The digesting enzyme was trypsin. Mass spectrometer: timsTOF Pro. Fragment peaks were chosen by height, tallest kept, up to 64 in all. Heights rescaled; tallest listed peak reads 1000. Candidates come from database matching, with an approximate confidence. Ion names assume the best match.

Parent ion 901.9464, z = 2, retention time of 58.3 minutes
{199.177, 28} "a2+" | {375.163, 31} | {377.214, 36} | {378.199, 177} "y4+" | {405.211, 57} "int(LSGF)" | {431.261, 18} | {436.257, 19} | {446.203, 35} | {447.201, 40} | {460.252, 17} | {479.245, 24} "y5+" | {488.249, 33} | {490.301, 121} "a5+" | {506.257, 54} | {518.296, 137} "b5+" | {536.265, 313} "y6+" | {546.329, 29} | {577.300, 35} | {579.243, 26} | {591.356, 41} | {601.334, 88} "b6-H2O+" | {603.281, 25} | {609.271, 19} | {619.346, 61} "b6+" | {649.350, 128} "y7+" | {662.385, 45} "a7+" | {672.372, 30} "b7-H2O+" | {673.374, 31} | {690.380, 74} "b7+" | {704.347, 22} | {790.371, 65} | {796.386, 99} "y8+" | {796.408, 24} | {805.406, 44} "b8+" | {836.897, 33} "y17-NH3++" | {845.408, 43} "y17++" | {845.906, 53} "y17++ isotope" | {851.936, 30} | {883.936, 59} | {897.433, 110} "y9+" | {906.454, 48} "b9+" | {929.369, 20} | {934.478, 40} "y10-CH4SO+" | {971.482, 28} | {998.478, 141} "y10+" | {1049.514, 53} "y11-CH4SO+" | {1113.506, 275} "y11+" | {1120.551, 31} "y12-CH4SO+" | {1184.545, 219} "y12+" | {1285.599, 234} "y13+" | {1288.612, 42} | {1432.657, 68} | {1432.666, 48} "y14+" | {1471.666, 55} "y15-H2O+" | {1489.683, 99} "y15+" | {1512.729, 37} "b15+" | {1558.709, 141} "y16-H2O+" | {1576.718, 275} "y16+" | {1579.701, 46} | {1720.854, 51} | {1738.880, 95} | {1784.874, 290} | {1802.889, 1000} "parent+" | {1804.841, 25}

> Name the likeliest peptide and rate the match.
LLSGFTADTTM[Oxidation]LGTSSGK
Posterior probability: 0.99

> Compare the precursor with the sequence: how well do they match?
Using the theoretical m/z of 901.9457, one obtains an error of +0.8 ppm.